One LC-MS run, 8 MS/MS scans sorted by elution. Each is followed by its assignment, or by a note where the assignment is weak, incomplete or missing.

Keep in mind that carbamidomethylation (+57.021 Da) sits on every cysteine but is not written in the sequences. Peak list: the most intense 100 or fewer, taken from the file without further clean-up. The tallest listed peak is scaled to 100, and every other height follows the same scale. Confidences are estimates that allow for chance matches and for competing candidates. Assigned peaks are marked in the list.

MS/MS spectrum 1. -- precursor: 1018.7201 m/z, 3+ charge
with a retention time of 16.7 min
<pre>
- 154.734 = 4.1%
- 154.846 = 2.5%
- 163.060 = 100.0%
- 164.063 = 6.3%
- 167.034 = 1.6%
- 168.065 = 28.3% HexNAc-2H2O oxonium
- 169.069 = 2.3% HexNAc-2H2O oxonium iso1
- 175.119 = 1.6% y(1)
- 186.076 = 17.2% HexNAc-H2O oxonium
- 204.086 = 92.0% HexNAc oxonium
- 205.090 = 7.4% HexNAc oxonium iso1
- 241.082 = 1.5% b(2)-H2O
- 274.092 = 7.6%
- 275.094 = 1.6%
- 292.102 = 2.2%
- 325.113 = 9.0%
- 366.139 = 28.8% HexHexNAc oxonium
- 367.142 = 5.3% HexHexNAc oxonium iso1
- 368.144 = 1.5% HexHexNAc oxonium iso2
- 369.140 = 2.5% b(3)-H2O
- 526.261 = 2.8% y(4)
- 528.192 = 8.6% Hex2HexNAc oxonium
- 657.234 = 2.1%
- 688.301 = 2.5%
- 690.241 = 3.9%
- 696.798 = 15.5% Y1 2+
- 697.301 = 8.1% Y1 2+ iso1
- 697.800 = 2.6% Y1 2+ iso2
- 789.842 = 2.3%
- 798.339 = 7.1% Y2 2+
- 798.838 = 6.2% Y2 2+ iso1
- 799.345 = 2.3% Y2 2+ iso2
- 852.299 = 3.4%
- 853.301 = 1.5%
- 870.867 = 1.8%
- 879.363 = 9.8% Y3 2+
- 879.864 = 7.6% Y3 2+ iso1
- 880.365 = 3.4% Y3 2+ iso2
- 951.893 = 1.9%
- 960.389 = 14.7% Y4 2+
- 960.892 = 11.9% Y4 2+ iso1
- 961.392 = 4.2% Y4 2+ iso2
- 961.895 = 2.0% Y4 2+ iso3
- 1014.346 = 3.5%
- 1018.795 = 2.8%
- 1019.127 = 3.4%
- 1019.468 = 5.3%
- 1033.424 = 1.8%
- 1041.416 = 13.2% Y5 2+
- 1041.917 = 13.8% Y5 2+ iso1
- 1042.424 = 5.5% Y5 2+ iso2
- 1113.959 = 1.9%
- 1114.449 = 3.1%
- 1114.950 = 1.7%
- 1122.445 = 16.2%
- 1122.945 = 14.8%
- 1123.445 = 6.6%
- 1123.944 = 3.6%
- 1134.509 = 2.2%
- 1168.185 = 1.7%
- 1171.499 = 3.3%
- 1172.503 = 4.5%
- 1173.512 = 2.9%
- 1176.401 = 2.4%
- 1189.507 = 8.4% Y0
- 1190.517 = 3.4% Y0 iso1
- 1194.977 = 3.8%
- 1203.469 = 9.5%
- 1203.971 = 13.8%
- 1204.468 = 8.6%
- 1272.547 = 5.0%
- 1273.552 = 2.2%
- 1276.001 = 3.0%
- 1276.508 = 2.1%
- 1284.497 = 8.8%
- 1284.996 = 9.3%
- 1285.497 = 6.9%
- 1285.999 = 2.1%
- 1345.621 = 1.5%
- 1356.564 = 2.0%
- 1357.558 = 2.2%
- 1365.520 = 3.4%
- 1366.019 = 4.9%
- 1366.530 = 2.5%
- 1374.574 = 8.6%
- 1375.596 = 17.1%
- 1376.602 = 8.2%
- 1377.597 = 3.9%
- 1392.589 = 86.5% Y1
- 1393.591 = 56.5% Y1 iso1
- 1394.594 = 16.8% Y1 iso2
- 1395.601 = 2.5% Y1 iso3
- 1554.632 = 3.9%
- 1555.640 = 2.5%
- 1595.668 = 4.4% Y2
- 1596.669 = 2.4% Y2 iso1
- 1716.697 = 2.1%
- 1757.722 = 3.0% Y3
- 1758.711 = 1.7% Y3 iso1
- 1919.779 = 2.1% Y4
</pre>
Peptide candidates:
- EEQYNSTYR plus an N-glycan near 1865 Da; its composition is open - highly likely

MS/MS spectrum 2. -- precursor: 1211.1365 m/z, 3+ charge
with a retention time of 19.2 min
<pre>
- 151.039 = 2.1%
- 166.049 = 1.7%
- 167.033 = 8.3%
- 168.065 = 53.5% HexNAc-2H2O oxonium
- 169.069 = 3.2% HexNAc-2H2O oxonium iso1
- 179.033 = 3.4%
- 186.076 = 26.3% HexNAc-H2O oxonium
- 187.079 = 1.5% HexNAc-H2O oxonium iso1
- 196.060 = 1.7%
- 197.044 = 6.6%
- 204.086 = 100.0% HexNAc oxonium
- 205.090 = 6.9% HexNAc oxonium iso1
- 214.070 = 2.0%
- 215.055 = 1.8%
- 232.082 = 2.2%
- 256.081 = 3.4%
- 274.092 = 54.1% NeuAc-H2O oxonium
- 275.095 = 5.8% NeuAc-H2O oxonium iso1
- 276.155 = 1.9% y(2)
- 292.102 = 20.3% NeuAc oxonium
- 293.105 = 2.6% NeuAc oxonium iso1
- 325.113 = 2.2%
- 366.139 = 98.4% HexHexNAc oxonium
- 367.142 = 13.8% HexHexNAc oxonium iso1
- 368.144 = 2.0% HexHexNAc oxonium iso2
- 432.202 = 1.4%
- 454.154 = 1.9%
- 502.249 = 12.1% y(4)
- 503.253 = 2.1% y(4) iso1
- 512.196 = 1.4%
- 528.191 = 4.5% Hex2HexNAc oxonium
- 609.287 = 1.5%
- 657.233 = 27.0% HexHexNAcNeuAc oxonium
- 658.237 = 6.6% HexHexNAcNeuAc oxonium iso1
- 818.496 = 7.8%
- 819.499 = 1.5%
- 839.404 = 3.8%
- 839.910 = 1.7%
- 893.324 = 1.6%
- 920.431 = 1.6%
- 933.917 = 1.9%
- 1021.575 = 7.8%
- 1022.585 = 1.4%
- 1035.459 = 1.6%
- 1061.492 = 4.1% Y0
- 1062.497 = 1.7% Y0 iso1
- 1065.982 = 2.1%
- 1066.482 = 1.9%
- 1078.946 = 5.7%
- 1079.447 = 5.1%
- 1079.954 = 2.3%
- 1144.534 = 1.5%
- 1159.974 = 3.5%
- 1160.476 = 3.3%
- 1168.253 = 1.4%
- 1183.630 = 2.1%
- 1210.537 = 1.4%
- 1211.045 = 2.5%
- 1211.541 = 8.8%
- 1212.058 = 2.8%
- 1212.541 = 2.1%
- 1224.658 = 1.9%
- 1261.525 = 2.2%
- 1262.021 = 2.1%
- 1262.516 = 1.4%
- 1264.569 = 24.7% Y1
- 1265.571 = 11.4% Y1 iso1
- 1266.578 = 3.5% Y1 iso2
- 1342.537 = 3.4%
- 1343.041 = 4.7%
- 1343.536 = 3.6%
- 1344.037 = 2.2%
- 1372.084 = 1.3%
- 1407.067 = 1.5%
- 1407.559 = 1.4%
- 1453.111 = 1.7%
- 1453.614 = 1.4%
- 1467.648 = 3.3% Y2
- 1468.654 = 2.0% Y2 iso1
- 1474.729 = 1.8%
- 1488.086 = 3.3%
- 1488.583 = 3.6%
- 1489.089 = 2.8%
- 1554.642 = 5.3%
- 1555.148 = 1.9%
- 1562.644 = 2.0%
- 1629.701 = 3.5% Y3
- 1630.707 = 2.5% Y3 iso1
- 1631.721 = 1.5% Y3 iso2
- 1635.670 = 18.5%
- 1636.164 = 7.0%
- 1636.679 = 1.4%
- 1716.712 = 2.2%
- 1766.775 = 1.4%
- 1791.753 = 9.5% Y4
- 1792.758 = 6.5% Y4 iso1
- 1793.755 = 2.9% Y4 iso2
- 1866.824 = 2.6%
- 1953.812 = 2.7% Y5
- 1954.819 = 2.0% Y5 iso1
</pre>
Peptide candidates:
- VNCSVPEEK, glycosylated (about 2570 Da of glycan, composition uncertain) - highly likely

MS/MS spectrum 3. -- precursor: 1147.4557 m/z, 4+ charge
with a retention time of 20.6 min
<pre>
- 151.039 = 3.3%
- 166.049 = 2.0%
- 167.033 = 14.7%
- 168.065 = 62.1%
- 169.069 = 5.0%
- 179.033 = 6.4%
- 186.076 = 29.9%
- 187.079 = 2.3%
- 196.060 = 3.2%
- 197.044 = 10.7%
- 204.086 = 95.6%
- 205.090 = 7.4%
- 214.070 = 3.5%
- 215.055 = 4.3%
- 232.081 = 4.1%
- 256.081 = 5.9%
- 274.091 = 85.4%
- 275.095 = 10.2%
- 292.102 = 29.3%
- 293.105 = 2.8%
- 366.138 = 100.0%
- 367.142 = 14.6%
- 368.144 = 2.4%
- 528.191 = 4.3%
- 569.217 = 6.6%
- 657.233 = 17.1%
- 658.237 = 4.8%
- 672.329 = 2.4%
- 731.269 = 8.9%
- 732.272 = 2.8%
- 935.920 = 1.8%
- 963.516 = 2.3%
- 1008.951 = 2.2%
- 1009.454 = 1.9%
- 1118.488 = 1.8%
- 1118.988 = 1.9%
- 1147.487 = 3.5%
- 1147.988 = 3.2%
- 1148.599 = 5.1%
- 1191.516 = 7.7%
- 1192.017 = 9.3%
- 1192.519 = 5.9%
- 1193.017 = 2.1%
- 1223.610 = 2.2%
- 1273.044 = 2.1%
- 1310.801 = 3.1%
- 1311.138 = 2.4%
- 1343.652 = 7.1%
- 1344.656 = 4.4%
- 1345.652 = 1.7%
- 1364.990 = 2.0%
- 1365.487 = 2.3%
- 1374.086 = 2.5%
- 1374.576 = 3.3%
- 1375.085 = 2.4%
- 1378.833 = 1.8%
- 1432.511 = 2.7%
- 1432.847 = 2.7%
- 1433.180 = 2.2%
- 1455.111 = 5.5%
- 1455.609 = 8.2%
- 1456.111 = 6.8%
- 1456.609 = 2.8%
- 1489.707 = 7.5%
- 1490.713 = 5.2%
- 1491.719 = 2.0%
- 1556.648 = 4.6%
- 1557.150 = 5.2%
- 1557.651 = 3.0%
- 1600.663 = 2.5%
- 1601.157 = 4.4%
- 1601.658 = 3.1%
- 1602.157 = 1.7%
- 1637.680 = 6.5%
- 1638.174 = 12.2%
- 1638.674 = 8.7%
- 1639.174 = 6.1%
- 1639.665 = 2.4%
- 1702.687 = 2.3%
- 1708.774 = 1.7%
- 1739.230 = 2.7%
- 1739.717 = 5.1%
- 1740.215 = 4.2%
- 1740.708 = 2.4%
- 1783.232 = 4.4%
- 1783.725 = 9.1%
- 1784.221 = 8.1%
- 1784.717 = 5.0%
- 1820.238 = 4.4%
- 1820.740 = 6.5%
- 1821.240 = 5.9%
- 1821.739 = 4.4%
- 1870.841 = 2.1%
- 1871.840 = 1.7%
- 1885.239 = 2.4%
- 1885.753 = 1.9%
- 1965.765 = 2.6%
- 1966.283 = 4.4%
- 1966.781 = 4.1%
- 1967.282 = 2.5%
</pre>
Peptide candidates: not identified

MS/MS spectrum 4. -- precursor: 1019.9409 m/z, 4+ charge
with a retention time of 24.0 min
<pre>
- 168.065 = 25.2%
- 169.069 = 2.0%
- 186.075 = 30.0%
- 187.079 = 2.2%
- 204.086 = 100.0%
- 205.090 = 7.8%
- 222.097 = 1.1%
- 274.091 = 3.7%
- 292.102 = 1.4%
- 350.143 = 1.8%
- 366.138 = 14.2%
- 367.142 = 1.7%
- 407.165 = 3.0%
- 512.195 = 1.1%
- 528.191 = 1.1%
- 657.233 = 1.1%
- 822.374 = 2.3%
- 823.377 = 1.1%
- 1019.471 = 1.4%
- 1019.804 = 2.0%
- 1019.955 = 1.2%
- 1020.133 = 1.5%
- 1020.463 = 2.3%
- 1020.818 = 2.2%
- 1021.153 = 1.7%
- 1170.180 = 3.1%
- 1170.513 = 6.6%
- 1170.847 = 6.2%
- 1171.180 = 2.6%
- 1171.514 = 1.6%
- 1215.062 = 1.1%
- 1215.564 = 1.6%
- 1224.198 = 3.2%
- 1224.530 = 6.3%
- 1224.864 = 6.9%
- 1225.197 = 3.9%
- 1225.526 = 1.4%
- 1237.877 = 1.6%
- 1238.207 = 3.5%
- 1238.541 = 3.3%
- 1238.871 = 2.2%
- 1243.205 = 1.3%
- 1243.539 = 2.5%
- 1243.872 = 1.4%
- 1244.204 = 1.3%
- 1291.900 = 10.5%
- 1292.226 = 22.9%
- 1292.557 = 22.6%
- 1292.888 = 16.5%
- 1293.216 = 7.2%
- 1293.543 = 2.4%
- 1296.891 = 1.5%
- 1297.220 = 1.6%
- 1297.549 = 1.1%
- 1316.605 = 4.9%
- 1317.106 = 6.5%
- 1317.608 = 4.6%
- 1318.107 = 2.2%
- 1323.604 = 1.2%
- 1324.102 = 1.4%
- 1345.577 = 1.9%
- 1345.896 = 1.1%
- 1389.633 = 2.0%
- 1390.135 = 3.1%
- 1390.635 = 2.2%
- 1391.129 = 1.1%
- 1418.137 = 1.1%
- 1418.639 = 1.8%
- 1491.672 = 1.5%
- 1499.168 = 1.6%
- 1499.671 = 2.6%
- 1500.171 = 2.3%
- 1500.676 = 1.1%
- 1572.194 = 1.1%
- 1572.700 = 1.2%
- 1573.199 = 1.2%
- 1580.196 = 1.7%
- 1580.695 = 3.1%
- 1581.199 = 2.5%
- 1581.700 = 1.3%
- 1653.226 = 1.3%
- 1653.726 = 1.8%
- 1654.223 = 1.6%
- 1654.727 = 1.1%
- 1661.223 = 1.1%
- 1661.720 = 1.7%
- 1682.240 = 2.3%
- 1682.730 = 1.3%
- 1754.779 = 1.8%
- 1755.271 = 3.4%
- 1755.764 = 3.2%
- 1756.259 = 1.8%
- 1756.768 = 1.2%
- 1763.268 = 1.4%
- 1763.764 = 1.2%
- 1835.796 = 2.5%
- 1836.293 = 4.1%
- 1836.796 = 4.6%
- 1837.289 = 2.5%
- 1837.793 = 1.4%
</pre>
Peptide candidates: unidentified

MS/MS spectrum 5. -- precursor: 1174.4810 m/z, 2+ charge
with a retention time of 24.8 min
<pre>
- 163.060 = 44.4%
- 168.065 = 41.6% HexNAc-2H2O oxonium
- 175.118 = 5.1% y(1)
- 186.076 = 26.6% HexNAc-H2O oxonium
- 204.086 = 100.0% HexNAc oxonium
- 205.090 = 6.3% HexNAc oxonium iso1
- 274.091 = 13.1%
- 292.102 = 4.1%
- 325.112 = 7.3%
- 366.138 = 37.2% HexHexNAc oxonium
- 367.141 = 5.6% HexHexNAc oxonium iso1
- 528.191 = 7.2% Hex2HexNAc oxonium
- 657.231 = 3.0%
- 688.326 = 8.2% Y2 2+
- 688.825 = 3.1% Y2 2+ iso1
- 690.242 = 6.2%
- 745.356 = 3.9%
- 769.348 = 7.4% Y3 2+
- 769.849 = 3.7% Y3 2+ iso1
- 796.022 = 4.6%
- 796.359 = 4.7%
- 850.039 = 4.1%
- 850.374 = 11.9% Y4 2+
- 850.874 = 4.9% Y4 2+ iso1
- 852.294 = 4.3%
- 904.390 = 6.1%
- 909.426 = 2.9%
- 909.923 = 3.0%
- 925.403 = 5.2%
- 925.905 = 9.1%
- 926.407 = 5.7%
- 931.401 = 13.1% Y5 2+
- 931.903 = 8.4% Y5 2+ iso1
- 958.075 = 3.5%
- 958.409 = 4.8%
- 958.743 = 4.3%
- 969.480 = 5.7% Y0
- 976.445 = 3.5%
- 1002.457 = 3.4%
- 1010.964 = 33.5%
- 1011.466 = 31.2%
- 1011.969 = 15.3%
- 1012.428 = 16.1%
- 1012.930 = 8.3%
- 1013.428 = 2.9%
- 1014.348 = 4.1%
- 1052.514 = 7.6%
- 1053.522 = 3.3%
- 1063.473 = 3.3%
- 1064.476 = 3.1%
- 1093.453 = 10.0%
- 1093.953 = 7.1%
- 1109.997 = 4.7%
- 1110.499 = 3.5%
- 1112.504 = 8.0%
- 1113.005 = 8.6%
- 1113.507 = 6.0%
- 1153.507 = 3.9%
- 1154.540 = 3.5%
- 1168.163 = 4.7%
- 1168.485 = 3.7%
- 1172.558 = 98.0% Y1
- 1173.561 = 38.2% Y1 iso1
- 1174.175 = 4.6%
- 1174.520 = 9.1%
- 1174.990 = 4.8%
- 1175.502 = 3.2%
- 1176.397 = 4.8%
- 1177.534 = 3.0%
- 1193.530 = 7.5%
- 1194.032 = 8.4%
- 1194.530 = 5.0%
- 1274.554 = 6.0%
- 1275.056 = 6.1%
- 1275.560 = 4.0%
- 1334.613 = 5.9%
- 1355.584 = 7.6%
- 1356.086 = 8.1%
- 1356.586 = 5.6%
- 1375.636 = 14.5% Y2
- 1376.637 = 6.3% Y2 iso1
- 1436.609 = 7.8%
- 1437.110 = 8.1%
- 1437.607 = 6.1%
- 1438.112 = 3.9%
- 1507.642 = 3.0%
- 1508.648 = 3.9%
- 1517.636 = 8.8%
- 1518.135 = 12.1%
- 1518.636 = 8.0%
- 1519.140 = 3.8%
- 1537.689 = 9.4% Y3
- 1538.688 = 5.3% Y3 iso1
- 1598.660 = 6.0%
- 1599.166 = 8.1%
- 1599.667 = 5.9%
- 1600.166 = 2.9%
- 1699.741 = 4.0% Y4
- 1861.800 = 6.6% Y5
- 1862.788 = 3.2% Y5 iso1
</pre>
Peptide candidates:
- STFINMTR plus an N-glycan near 1378 Da; its composition is open - highly likely

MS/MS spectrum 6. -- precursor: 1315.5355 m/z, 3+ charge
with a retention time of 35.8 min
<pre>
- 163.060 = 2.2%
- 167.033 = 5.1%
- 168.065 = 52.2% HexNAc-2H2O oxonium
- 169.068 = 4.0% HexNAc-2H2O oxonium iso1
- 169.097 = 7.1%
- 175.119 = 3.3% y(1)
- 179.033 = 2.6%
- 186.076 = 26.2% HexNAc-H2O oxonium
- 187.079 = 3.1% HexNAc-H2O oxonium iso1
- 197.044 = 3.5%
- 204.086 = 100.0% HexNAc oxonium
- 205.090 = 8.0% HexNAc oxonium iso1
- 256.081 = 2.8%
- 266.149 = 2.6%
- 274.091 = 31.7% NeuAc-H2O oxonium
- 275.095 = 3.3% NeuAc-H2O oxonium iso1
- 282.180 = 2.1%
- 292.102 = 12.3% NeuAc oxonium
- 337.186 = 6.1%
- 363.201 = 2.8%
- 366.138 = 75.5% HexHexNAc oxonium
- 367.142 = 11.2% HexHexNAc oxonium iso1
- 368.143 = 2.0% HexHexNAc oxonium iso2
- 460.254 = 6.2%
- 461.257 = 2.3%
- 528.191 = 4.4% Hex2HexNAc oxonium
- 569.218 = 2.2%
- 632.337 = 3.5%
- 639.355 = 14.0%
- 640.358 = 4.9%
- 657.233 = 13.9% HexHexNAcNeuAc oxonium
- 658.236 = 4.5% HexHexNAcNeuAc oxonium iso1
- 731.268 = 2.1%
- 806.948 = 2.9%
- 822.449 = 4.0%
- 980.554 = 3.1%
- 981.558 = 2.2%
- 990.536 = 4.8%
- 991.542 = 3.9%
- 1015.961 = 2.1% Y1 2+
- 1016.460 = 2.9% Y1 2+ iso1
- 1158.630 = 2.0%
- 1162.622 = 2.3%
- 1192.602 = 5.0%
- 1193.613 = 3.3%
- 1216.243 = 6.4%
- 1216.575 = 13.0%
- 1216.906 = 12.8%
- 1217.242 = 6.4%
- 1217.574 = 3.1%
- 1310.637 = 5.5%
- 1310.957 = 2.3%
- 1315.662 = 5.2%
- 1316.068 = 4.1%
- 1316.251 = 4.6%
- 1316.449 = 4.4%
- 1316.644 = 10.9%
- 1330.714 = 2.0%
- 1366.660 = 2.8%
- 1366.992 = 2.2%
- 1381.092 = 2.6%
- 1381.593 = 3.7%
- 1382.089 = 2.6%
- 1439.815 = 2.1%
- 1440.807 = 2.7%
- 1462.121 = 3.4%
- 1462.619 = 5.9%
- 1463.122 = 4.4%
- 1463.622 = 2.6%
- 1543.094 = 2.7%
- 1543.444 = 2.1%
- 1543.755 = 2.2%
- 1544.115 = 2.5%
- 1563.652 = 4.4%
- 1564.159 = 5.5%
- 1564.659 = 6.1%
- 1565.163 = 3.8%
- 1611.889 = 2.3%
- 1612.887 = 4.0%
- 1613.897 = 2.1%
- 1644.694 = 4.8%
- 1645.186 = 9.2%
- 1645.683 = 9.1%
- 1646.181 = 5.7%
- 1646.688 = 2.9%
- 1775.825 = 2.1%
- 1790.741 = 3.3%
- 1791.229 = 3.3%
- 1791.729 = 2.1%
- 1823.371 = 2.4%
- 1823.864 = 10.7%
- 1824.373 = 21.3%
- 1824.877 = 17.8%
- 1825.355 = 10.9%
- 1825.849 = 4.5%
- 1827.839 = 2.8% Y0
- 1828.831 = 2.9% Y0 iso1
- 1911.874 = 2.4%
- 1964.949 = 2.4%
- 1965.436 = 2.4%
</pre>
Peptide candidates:
- GTFTDCALAN[Glycan:HexNAc5Hex5NeuAc1]MTEQIR - highly likely
Theoretical neutral mass: 3943.5855 Da

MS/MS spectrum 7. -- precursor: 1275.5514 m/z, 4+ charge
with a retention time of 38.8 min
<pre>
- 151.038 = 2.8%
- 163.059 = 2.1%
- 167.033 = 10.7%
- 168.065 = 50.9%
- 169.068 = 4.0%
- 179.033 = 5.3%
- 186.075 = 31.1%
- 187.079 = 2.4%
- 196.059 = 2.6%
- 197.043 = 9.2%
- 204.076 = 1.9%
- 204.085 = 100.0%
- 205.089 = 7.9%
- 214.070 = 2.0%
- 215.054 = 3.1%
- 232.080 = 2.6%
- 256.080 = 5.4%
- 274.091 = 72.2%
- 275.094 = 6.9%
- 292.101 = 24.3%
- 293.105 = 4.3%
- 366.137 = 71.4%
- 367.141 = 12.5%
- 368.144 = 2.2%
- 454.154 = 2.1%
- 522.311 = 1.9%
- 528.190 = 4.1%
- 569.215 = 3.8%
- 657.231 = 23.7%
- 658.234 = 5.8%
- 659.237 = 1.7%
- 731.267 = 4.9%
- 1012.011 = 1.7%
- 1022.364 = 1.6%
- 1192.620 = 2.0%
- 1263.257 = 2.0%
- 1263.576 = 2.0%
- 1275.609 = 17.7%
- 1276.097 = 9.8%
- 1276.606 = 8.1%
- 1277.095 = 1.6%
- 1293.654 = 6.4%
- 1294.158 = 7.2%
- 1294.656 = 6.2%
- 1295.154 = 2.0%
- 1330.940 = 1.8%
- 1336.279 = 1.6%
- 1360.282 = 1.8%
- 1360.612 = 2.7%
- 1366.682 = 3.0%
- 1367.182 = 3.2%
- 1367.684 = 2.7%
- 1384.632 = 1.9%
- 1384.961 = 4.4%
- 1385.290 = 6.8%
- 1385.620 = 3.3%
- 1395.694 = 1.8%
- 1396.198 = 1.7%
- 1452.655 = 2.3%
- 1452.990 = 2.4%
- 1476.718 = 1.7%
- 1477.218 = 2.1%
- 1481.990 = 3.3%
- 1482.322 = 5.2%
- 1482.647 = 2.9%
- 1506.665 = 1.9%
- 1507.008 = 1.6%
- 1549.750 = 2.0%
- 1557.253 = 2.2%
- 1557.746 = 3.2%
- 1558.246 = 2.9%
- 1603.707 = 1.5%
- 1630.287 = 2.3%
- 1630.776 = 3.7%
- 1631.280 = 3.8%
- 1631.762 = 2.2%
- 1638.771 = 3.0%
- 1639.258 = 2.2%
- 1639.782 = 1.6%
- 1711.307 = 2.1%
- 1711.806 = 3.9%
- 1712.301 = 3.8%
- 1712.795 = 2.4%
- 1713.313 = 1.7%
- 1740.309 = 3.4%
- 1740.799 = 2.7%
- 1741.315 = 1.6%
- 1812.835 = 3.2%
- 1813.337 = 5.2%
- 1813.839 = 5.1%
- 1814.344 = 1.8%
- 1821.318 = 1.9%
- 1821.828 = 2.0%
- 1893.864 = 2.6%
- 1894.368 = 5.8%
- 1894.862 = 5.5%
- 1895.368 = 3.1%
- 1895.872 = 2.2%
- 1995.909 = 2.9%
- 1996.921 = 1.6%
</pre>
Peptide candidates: no peptide assigned

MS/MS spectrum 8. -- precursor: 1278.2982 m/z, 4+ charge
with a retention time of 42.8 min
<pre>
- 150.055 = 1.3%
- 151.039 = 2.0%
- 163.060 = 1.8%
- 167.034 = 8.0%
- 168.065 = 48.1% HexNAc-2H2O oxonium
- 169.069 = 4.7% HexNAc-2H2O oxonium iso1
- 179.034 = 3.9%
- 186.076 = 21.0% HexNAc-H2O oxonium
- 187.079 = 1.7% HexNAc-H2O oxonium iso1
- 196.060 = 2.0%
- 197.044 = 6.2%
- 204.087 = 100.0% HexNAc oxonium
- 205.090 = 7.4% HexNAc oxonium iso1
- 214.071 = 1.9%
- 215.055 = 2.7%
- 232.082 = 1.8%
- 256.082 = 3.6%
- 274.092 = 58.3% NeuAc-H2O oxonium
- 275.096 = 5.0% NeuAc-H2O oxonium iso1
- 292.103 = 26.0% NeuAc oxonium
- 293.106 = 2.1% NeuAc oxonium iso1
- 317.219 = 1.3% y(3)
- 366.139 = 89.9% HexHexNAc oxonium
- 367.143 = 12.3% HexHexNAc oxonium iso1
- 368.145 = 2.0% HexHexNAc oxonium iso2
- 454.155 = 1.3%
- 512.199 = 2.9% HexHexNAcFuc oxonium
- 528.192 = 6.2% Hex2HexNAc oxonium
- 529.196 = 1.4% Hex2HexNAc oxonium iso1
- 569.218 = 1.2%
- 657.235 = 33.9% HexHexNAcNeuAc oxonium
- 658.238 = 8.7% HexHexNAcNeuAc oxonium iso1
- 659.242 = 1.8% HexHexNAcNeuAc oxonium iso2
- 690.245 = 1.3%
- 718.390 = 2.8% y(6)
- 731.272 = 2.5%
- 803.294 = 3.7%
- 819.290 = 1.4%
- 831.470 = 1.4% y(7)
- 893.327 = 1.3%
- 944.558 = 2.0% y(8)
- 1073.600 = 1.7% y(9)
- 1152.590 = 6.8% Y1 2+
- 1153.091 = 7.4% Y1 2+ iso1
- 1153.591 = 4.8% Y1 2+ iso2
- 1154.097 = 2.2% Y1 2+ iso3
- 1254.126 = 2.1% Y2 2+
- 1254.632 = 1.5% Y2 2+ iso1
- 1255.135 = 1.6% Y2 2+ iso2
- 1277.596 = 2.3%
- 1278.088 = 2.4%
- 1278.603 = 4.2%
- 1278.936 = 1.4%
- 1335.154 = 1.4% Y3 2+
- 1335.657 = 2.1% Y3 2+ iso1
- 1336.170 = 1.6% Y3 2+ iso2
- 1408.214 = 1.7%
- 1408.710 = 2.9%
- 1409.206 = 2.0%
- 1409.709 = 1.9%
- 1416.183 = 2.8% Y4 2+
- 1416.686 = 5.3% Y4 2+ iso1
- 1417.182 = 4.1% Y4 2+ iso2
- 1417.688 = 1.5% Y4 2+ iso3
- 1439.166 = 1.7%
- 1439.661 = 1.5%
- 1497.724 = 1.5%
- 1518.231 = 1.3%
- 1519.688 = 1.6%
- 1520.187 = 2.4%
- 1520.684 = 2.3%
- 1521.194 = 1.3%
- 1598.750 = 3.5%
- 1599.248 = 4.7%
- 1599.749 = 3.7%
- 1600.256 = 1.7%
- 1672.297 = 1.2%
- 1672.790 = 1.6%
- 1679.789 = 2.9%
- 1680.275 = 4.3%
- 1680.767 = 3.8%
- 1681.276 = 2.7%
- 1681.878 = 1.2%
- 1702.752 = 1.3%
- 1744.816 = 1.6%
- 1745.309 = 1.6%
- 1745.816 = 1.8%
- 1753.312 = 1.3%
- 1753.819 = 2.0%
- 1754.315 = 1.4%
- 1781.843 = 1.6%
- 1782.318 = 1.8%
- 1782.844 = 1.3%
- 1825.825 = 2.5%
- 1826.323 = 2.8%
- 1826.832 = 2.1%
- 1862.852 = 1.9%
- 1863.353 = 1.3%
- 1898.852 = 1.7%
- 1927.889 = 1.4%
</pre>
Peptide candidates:
- VLSN[Glycan:HexNAc5Hex6Fuc1NeuAc3]NSDANLELINTWVAK at M+2 - highly likely
Theoretical neutral mass: 5107.1431 Da

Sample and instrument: Digestion: trypsin. MS/MS fragmentation: HCD.